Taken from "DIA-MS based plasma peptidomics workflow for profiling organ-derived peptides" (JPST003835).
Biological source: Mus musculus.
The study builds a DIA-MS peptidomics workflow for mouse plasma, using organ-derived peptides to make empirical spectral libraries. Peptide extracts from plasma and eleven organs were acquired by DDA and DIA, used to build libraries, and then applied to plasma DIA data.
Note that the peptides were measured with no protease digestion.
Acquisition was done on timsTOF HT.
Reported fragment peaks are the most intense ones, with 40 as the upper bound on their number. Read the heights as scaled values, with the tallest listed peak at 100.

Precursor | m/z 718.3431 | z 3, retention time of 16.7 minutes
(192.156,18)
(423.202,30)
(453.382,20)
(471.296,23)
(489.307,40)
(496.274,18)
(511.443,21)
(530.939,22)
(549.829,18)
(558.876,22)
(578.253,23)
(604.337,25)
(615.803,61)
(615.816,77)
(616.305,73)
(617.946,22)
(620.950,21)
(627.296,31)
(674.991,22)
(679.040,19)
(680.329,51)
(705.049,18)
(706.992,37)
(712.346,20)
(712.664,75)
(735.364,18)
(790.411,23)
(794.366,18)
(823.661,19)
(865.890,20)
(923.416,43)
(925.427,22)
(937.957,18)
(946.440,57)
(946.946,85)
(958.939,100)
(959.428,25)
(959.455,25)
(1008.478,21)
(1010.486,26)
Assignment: HVWQQDEPQSQWDKVKD
Confidence: firm
Precursor error: +4.7 ppm | Share of listed intensity explained: 53% | Bonds covered: 10 of 16 | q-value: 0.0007 | Organism: Mus musculus | Measured neutral mass: 2152.007 Da | Residues whose order the peaks leave open: Q4-D6, P8-Q11, K14-V15
Ion assignments: {"y4-H2O": 471.296, "y4": 489.307, "y5": 604.337, "y10^2": 615.816, "y11^2": 680.329, "parent-H2O^3": 712.346, "parent-NH3^3": 712.664, "y6": 790.411, "b6": 794.366, "y14^2": 865.890, "b7": 923.416, "b15^2": 946.440, "b15^2 13C": 946.946, "y15^2": 958.939, "y16^2": 1008.478, "b16^2": 1010.486}